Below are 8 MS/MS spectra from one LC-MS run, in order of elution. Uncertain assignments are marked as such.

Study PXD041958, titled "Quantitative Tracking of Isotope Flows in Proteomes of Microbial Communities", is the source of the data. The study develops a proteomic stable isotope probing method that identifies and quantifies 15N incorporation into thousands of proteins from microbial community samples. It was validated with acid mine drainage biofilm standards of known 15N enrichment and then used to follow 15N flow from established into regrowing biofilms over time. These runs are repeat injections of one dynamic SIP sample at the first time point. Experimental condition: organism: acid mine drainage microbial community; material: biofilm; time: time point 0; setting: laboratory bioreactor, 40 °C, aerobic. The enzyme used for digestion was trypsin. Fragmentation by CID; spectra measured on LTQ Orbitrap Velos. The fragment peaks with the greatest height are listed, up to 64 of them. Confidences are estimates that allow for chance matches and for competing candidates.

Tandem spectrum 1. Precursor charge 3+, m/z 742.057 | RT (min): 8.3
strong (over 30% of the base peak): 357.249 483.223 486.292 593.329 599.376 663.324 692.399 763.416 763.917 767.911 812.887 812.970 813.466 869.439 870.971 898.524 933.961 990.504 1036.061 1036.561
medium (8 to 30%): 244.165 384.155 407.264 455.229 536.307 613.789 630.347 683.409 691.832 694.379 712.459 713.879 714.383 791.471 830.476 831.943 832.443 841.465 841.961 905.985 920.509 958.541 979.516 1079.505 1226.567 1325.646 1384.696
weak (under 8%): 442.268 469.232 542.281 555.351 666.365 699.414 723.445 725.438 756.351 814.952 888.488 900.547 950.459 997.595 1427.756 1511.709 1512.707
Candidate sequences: {"YGYVPADALEFVGEILEIPK as its M+1 isotope": "99%"}
Matched intensity: 25%
Fragment annotation: y2 = 244.165, y3 = 357.249, b3 = 384.155, a4 = 455.229, b4 = 483.223, y4 = 486.292, y5 = 599.376, y6 = 712.459, y16++ = 870.971, y8 = 898.524, y17++ = 920.509, b9 = 950.459, y9 = 997.595, b10 = 1079.505, b11 = 1226.567, b12 = 1325.646, b14 = 1511.709, b14 13C = 1512.707

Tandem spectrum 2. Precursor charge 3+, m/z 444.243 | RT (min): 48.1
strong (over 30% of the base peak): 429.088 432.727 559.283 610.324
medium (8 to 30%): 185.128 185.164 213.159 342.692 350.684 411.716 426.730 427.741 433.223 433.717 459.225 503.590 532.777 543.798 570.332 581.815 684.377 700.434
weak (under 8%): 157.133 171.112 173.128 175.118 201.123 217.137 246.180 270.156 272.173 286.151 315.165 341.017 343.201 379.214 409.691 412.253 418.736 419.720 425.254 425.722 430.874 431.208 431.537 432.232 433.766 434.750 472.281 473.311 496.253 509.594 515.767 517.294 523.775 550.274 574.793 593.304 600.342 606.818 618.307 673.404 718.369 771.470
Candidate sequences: {"VISLVDREEGGR as its M+1 isotope": "80%"}
Fragment annotation: y1 = 175.118, a2 = 185.164, b2 = 213.159, y7++ = 409.691, y8++ = 459.225, y9++ = 515.767, y10-H2O++ = 550.274, y10++ = 559.283, y11-H2O++ = 606.818

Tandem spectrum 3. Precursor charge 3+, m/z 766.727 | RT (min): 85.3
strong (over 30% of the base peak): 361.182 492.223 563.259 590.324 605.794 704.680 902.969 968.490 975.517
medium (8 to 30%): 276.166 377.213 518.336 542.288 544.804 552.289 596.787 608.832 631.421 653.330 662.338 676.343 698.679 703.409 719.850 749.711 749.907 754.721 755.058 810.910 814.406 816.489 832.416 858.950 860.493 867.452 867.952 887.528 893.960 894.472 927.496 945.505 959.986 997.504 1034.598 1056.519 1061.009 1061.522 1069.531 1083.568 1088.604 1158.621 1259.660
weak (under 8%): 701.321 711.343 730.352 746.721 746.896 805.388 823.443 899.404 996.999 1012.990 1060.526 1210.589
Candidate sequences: {"ALPFTKPLTYTEEEIAMGER as its M+2 isotope": "85%"}
Matched intensity: 42%
Fragment annotation: y3 = 361.182, y4 = 492.223, y5 = 563.259, b11-NH3++ = 608.832, y6 = 676.343, y18+++ = 704.680, y7 = 805.388, b14++ = 810.910, b15++ = 867.452, b15++ 13C = 867.952, b16-H2O++ = 893.960, b16++ = 902.969, b17-NH3++ = 959.986, b17++ = 968.490, b18++ = 996.999, b18++ 13C = 997.504, y18++ = 1056.519, b19++ = 1061.522

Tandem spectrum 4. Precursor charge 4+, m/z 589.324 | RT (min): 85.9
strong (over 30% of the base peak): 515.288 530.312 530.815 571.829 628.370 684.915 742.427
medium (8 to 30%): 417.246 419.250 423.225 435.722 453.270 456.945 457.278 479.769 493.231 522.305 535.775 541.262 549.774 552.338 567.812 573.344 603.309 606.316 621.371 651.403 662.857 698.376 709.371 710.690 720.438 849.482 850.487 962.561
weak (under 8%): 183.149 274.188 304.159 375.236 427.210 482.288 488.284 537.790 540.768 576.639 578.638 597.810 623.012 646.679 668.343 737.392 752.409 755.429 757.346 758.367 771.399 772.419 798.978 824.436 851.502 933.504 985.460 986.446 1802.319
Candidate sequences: {"VKNQGDDLDILIALNKDALER as its M+1 isotope": "99%"}
Matched intensity: 60%
Fragment annotation: y2 = 304.159, y3 = 417.246, y11+++ = 419.250, y7++ = 423.225, b8-NH3++ = 427.210, b8++ = 435.722, y12+++ = 456.945, y12+++ 13C = 457.278, y8++ = 479.769, y4 = 488.284, b9++ = 493.231, y9++ = 515.288, b10-H2O++ = 540.768, b10-NH3++ = 541.262, b10++ = 549.774, y10++ = 571.829, b11-NH3++ = 597.810, y5 = 603.309, b11++ = 606.316, y11++ = 628.370, b12++ = 662.857, y12++ = 684.915, b13++ = 698.376, y19+++ = 709.371, y13++ = 742.427, b7 = 757.346, b17++ = 933.504, b9 = 985.460

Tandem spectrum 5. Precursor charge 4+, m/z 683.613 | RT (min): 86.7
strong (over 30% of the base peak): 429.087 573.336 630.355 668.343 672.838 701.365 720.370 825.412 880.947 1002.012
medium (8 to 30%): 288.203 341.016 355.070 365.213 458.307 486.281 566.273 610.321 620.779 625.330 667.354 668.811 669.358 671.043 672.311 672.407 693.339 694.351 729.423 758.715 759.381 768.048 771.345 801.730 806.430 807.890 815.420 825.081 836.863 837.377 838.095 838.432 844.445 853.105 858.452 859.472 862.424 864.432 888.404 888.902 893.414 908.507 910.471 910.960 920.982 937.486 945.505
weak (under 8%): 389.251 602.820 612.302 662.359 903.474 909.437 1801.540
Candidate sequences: {"SLN(+0.98)AFRGGVISDDRGTILEVGDGIIR": "70%"}
Fragment annotation: y2 = 288.203, y7++ = 365.213, y4 = 458.307, y9++ = 486.281, y5 = 573.336, y17+++ = 610.321, b18+++ = 625.330, y6 = 630.355, y19+++ = 662.359, b19+++ = 668.343, b20+++ = 701.365, b21+++ = 720.370, y7 = 729.423, b22+++ = 758.715, y15-NH3++ = 806.430, b24+++ = 815.420, y24+++ = 844.445, b25+++ = 853.105, y8 = 858.452, b17++ = 880.947, b9 = 903.474, b18++ = 937.486, b19++ = 1002.012

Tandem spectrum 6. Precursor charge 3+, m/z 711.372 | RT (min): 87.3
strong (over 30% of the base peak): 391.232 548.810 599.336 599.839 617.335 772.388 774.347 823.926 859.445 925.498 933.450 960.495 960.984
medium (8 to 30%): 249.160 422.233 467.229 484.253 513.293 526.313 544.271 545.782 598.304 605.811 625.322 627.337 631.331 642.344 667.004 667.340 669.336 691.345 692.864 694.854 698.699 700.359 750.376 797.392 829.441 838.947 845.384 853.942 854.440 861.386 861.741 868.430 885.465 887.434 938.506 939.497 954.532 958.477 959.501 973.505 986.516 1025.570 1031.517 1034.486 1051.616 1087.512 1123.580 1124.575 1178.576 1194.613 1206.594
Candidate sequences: {"LPVVNFAAGGVATPADGALMMK as its M+2 isotope": "60%"}
Fragment annotation: y9++ = 467.229, y11-H2O++ = 544.271, y9 = 933.450, y20++ = 960.495, b11 = 1025.570, y10 = 1034.486, y11-H2O = 1087.512

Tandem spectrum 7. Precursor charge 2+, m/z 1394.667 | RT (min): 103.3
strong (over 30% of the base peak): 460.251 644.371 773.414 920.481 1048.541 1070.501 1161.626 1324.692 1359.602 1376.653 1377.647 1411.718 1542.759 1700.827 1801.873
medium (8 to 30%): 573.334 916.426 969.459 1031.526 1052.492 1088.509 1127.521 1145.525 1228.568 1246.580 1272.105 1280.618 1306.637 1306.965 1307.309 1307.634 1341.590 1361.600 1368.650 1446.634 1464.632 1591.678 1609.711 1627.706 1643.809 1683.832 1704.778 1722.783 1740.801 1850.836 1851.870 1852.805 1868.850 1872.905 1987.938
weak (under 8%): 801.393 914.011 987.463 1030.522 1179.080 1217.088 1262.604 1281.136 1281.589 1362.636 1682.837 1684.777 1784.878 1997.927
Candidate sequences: {"IDQTLTQ(+0.98)DATGTMSYLQFEALGLDR": "55%", "IDQ(+0.98)TLTQDATGTMSYLQFEALGLDR": "40%"}
Fragment annotation (top candidate): y4 = 460.251, y5 = 573.334, y6 = 644.371, y7 = 773.414, b7 = 801.393, b8 = 916.426, y8 = 920.481, b9-H2O = 969.459, b9 = 987.463, y9-H2O = 1030.522, y9 = 1048.541, b10-H2O = 1070.501, b10 = 1088.509, b11-H2O = 1127.521, b11 = 1145.525, y10 = 1161.626, b12-H2O = 1228.568, b12 = 1246.580, y23-NH3++ = 1272.105, y23++ = 1280.618, y11 = 1324.692, b13-H2O = 1359.602, y12 = 1411.718, b14-H2O = 1446.634, y13 = 1542.759, b15-H2O = 1609.711, b15 = 1627.706, y14 = 1643.809, y15-H2O = 1682.837, y15-H2O 13C = 1683.832, y15 = 1700.827, b16-H2O = 1722.783, b16 = 1740.801, y16 = 1801.873, b17-H2O = 1850.836, b17 = 1868.850, y17 = 1872.905, y18 = 1987.938, b18-H2O = 1997.927

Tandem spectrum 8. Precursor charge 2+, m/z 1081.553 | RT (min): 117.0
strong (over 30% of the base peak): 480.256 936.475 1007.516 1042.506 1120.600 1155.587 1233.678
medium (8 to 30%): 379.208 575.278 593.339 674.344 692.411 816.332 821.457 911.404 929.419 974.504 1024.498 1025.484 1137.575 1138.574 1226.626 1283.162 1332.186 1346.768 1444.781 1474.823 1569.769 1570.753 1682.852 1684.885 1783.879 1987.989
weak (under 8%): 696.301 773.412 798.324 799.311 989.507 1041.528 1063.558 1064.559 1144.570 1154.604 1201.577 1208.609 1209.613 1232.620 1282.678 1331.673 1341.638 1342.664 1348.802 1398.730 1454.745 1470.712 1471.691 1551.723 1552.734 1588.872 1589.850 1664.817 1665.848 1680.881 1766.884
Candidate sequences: {"DVTQEN(+0.98)GALLIADEVITGFR": "75%", "DVTQ(+0.98)ENGALLIADEVITGFR": "25%"}
Fragment annotation (top candidate): y3 = 379.208, y4 = 480.256, y5 = 593.339, y6 = 692.411, b8-H2O = 798.324, b8-NH3 = 799.311, b8 = 816.332, y7 = 821.457, b9-H2O = 911.404, b9 = 929.419, y8 = 936.475, y18++ = 974.504, y9-H2O = 989.507, y9 = 1007.516, b10-H2O = 1024.498, b10-NH3 = 1025.484, b10 = 1042.506, y10 = 1120.600, b11-H2O = 1137.575, b11-H2O 13C = 1138.574, b11 = 1155.587, b12-H2O = 1208.609, b12-H2O 13C = 1209.613, b12 = 1226.626, y11 = 1233.678, b13 = 1341.638, y12 = 1346.768, y14 = 1474.823, b15-NH3 = 1552.734, b15 = 1569.769, y15 = 1589.850, b16 = 1682.852, b17-NH3 = 1766.884, b17 = 1783.879, b19 = 1987.989